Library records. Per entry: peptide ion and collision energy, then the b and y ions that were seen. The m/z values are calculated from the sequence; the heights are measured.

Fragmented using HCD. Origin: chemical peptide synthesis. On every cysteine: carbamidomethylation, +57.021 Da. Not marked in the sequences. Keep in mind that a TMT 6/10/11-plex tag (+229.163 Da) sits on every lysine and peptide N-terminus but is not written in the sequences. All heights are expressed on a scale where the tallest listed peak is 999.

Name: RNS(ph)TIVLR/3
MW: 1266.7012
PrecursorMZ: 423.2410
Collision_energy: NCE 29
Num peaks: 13
175.119 739 y1
193.639 170 b1++
194.139 60 y3++
250.661 300 b2++
288.203 250 y2
334.160 280 b3++
386.271 40 b1
387.271 999 y3
441.226 180 b5++
490.760 270 b6++
500.355 480 y4
547.302 90 b7++
601.403 619 y5

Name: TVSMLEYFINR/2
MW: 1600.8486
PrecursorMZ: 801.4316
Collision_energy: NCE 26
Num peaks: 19
175.119 569 y1
289.162 110 y2
331.218 679 b1
402.246 110 y3
430.286 649 b2
517.318 260 b3
549.314 100 y4
648.359 280 b4
712.378 799 y5
761.443 320 b5
841.420 210 y6
890.485 999 b6
1053.549 360 b7
1085.545 160 y8
1172.577 460 y9
1200.617 320 b8
1271.645 340 y10
1313.701 220 b9
1427.744 170 b10

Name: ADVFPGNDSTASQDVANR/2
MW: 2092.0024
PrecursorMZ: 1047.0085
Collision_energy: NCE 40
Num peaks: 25
175.119 120 y1
289.162 20 y2
301.207 100 b1
360.199 50 y3
416.234 999 b2
459.267 340 y4
515.303 320 b3
574.294 40 y5
662.371 260 b4
702.353 20 y6
789.385 40 y7
816.445 10 b6
860.422 40 y8
930.488 20 b7
961.470 20 y9
1045.515 40 b8
1048.502 190 y10
1132.547 10 b9
1163.529 30 y11
1233.595 10 b10
1277.572 20 y12
1334.593 40 y13
1431.646 160 y14
1578.714 40 y15
1677.783 40 y16

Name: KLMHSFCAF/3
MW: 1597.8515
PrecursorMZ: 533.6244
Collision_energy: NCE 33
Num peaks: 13
166.086 539 y1
237.123 160 y2
294.218 20 b1++
350.760 50 b2++
397.154 80 y3
416.280 260 b3++
484.809 709 b4++
528.325 999 b5++
601.860 589 b6++
681.875 290 b7++
700.512 20 b2
717.393 100 b8++
831.553 40 b3

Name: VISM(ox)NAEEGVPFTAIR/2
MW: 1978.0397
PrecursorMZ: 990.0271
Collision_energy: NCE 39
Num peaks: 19
175.119 330 y1
288.203 30 y2
329.239 999 b1
359.240 90 y3
442.323 440 b2
460.288 60 y4
529.355 240 b3
607.356 20 y5
676.390 40 b4
704.409 290 y6
790.433 30 b5
803.477 30 y7
860.499 250 y8
989.541 150 y9
1118.584 50 y10
1176.577 50 b9
1189.621 80 y11
1275.645 30 b10
1303.664 90 y12

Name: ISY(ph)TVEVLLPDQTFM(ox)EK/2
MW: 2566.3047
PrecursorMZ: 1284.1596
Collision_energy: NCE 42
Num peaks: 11
343.254 779 b1
376.276 589 y1
430.286 450 b2
505.318 290 y2
673.316 220 b3
774.364 390 b4
873.432 310 b5
1002.475 999 b6
1101.543 519 b7
1214.627 300 b8
1327.711 80 b9

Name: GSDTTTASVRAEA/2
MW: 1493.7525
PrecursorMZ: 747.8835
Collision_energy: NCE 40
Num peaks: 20
287.192 180 b1
374.224 130 b2
446.236 120 y4
489.251 999 b3
545.304 70 y5
590.298 190 b4
603.320 310 b10++
632.336 100 y6
638.838 50 b11++
691.346 290 b5
703.373 320 y7
792.394 270 b6
804.421 120 y8
863.431 310 b7
905.469 130 y9
950.463 340 b8
1006.516 559 y10
1049.531 60 b9
1121.543 40 y11
1208.575 90 y12

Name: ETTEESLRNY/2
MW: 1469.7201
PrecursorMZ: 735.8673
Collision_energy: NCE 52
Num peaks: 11
182.081 100 y1
296.124 180 y2
359.213 999 b1
452.225 60 y3
460.260 579 b2
561.308 579 b3
652.341 90 y5
690.351 879 b4
819.393 470 b5
906.425 110 b6
1019.509 50 b7

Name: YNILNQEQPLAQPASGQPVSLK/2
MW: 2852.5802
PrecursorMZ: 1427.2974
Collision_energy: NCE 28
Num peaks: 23
376.276 250 y1
393.234 50 b1
489.360 120 y2
507.276 60 b2
576.392 280 y3
620.361 90 b3
733.445 190 b4
772.513 679 y5
847.488 120 b5
900.572 60 y6
957.593 140 y7
975.546 150 b6
1044.625 150 y8
1104.589 260 b7
1212.715 999 y10
1232.647 699 b8
1340.774 250 y11
1411.811 160 y12
1442.784 220 b10
1513.821 220 b11
1621.948 290 y14
1641.880 400 b12
1750.006 70 y15

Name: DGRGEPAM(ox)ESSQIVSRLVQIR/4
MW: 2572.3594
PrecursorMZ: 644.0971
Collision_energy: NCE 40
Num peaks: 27
175.119 999 y1
279.664 206 b3++
288.203 88 y2
308.174 88 b4++
345.197 485 b1
372.696 720 b5++
392.761 29 y6++
402.219 44 b2
416.262 118 y3
421.222 59 b6++
456.740 206 b7++
485.811 73 y8++
515.330 162 y4
530.258 88 b8++
542.353 59 y9++
558.320 44 b3
594.779 73 b9++
606.383 88 y10++
649.325 59 b16+++
681.812 59 b11++
693.415 382 y12++
744.384 88 b5
745.841 147 b12++
757.936 294 y13++
762.729 59 b19+++
802.383 59 b13++
915.499 44 y16++

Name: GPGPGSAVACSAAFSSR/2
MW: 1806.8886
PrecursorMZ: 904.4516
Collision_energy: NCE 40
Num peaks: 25
175.119 589 y1
262.151 160 y2
287.192 999 b1
349.183 200 y3
441.266 440 b3
496.251 170 y4
567.289 170 y5
595.340 180 b5
638.326 210 y6
682.372 380 b6
753.409 879 b7
852.478 380 b8
885.388 190 y8
923.515 290 b9
956.425 400 y9
1055.494 220 y10
1083.545 110 b10
1126.531 150 y11
1170.578 70 b11
1213.563 100 y12
1270.584 80 y13
1367.637 170 y14
1424.659 70 y15
1521.711 100 y16
1633.784 70 b16